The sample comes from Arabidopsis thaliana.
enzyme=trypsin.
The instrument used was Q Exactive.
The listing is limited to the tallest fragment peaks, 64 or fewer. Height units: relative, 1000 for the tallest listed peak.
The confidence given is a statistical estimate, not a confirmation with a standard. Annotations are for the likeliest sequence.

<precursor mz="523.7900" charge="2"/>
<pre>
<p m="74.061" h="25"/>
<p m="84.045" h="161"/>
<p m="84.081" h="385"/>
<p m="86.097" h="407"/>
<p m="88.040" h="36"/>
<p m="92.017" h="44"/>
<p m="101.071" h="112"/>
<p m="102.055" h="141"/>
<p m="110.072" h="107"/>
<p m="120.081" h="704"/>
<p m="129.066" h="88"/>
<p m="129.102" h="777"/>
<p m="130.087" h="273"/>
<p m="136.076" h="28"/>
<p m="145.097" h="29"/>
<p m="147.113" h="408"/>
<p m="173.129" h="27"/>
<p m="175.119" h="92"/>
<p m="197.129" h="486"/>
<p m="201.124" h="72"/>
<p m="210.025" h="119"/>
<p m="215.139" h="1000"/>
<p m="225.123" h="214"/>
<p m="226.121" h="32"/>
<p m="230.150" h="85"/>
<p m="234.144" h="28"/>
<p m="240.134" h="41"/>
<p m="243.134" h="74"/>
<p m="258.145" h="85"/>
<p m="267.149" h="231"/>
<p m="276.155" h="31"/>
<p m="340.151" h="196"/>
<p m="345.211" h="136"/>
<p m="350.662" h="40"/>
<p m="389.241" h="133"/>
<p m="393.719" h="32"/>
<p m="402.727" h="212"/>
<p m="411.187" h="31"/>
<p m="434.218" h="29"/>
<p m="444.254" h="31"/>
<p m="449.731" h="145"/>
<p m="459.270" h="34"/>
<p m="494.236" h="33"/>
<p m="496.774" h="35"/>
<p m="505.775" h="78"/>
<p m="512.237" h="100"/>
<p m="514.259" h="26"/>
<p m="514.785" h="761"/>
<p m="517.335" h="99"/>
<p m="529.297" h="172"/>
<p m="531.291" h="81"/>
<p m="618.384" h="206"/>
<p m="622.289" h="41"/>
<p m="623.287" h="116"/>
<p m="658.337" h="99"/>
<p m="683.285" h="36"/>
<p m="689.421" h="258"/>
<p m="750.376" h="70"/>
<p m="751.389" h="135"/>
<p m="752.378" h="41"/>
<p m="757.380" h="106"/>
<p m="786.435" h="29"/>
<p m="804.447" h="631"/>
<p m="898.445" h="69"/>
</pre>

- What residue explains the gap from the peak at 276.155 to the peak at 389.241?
  Here the gap is 113.086, a match for leucine or isoleucine (L/I) with its residue mass of 113.084.

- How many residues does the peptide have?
  9 amino acid residues.

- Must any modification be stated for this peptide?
  Negative.

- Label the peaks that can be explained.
  74.06	imm(T)
84.05	imm(E-18)
84.08	imm(K-17)
86.10	imm(L/I)
88.04	imm(D)
102.06	a1
129.10	y1-18
130.09	y1-17
147.11	y1
215.14	a2
225.12	b2-18
230.15	int TK
243.13	b2
258.15	y2-18
276.16	y2
340.15	b3-18
345.21	y6^2
389.24	y3
393.72	y7-18^2
402.73	y7^2
411.19	b4-18
459.27	y8^2
512.24	b5-18
514.79	p-18^2
517.34	y4
618.38	y5
658.34	b6
689.42	y6
786.44	y7-18
804.45	y7

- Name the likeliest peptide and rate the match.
  1. EIDATKLEK, probability 99%

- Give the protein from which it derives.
  Metal tolerance protein 1 (MTP1, Q9ZT63), residues 326 to 334.

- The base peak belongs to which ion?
  Ion: a2. m/z: 215.139. Corresponds to the first 2 residues (EI), charge 1+, minus CO.